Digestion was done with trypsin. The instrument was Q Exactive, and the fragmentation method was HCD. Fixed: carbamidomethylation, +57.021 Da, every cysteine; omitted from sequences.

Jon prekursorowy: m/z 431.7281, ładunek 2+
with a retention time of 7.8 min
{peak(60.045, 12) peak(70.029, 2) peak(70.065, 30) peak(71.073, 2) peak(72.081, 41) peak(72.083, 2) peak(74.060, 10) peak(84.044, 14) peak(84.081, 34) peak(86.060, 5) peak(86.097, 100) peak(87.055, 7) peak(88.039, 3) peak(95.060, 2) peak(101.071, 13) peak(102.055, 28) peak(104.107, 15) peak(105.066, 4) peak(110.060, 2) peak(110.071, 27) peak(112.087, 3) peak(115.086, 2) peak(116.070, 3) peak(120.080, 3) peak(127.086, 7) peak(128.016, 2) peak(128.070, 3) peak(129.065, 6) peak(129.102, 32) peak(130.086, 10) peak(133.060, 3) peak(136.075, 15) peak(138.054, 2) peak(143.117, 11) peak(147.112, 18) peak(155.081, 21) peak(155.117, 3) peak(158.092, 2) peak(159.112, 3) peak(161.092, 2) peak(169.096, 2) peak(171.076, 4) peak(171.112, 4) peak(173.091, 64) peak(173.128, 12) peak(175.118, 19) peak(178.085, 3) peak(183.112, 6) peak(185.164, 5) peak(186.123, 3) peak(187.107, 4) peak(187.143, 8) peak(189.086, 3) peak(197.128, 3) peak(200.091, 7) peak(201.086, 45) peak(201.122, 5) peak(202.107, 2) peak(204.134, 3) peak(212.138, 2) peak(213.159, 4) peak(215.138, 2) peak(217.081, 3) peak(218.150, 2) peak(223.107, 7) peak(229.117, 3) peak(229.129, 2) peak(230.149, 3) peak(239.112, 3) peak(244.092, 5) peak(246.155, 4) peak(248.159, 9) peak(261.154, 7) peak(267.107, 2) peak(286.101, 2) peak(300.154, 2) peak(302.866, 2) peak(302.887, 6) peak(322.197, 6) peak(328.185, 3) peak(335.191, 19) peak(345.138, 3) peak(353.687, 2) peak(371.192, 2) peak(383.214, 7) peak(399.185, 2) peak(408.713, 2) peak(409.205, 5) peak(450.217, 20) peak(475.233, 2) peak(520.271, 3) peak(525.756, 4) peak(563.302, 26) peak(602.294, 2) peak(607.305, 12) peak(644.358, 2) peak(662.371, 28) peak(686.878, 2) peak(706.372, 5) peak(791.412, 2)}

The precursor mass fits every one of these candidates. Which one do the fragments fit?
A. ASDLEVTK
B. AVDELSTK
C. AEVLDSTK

C, namely AEVLDSTK. In terms of matched b and y ions, the counts are 3 for A, 5 for B and 9 for C.

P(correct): 0.99
Peak annotations:
147.112 → y1
248.159 → y2
335.191 → y3
450.217 → y4
563.302 → y5
662.371 → y6
791.412 → y7
201.086 → b2
300.154 → b3
129.102 → y1-18
130.086 → y1-17
230.149 → y2-18
644.358 → y6-18
173.091 → a2
161.092 → internal ST-28
171.076 → internal ST-18
185.164 → internal VL-28
189.086 → internal ST
201.122 → internal EV-28
213.159 → internal VL
229.117 → internal EV
328.185 → internal VLD
60.045 → imm S
72.081 → imm V
74.060 → imm T
84.044 → imm E-18
84.081 → imm K-17
86.097 → imm L/I
88.039 → imm D
102.055 → imm E